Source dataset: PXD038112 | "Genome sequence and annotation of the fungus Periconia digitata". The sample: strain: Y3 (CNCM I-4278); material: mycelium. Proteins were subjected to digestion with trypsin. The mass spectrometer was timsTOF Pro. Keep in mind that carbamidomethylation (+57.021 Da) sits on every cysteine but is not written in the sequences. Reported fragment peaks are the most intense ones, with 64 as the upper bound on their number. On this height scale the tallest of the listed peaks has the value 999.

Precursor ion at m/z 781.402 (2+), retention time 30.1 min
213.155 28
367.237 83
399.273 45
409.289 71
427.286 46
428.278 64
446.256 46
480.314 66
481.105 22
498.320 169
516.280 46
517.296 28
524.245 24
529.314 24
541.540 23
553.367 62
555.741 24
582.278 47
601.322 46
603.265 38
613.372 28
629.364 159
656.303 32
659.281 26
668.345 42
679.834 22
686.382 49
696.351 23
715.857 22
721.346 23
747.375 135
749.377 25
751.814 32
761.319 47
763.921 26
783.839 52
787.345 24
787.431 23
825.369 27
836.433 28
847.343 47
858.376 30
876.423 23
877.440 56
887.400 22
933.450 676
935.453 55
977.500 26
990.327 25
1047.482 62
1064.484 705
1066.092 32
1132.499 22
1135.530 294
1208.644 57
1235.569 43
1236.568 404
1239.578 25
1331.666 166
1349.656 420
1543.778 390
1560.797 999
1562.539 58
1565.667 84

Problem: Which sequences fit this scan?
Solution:
1. IVLTAMGEETAIDAK	confident

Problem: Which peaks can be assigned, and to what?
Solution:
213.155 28 b2
367.237 83 unknown
399.273 45 unknown
409.289 71 b4-H2O
427.286 46 b4
428.278 64 unknown
446.256 46 y4
480.314 66 b5-H2O
481.105 22 unknown
498.320 169 b5
516.280 46 unknown
517.296 28 y5
524.245 24 y10-NH3²⁺
529.314 24 unknown
541.540 23 unknown
553.367 62 unknown
555.741 24 unknown
582.278 47 unknown
601.322 46 y6-NH3
603.265 38 unknown
613.372 28 unknown
629.364 159 b6
656.303 32 unknown
659.281 26 unknown
668.345 42 unknown
679.834 22 unknown
686.382 49 b7
696.351 23 unknown
715.857 22 y14-H2O²⁺
721.346 23 unknown
747.375 135 y7
749.377 25 unknown
751.814 32 unknown
761.319 47 unknown
763.921 26 unknown
783.839 52 unknown
787.345 24 unknown
787.431 23 unknown
825.369 27 unknown
836.433 28 unknown
847.343 47 unknown
858.376 30 unknown
876.423 23 y8
877.440 56 unknown
887.400 22 unknown
933.450 676 y9
935.453 55 unknown
977.500 26 unknown
990.327 25 unknown
1047.482 62 y10-NH3
1064.484 705 y10
1066.092 32 unknown
1132.499 22 unknown
1135.530 294 y11
1208.644 57 unknown
1235.569 43 unknown
1236.568 404 y12
1239.578 25 unknown
1331.666 166 y13-H2O
1349.656 420 y13
1543.778 390 unknown
1560.797 999 unknown
1562.539 58 unknown
1565.667 84 unknown

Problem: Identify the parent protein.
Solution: Eukaryotic translation initiation factor 5A (PDIGIT_LOCUS4281, A0A9W4UBJ8), residues 142 to 156.

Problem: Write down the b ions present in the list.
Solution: b2, b4, b5, b6 and b7.

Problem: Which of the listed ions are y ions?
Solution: y4, y5, y7, y8, y9, y10, y11, y12 and y13.